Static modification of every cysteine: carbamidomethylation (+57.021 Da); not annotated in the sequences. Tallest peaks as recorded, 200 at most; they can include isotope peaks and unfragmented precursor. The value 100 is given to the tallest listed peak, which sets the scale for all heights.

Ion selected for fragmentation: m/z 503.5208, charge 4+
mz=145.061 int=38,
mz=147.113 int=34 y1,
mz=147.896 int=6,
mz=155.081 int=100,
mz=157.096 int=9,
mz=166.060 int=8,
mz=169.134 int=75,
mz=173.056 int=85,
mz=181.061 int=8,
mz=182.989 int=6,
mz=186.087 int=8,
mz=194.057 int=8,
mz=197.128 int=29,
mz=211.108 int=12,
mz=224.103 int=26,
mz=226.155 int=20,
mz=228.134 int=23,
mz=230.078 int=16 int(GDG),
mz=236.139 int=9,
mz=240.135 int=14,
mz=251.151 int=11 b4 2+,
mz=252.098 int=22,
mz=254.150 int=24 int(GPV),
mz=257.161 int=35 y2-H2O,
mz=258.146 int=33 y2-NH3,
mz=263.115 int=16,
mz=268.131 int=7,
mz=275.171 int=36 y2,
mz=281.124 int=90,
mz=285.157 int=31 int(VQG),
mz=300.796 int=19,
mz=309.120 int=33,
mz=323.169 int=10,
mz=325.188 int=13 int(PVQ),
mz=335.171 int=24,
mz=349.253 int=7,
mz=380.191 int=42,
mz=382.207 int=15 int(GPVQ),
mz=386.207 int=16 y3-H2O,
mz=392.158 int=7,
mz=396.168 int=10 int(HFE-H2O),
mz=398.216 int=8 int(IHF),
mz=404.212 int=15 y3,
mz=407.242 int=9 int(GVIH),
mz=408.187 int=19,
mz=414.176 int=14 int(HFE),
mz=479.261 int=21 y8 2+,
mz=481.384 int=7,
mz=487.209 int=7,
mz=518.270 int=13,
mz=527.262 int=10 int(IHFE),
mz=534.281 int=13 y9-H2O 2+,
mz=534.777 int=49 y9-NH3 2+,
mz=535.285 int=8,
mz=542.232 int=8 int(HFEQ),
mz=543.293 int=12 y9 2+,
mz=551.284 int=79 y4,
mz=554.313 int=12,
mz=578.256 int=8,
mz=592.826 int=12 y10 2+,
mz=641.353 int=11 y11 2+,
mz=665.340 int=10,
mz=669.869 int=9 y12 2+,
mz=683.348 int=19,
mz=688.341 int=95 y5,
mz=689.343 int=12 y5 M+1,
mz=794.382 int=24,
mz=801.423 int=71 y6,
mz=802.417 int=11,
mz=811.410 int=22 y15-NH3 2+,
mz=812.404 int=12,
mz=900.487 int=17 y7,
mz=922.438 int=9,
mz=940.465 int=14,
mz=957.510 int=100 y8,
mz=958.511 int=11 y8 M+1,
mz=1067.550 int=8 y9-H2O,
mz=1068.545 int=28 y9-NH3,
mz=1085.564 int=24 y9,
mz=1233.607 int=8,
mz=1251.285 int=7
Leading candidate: CVLKGDGPVQGVIHFEQK [90%]
Molecular formula: C89H143N25O26S | Precursor error: +9.1 ppm | Bond coverage: 13 of 17 | Neutral mass: 2010.054 Da | Specificity: one end was not made by the enzyme

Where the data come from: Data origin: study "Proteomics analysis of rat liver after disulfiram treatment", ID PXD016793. Organism of origin: Rattus norvegicus. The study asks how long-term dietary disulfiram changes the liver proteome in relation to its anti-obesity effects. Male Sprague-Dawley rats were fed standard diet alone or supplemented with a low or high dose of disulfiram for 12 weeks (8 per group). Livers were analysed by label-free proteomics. Liver homogenized in sodium deoxycholate buffer, reduced/alkylated (TCEP, chloroacetamide), trypsin digested, SDB-RPS StageTip cleanup; nanoLC C18 120 min gradient, Q Exactive HF-X DDA top20 HCD positive mode; MaxQuant LFQ. Recorded for this sample: strain: Sprague-Dawley; material: liver; treatment: disulfiram; dose: 100 mg/kg body weight; medium: standard diet; time: 12 weeks. The sample was digested using trypsin. Fragment ions were generated by HCD.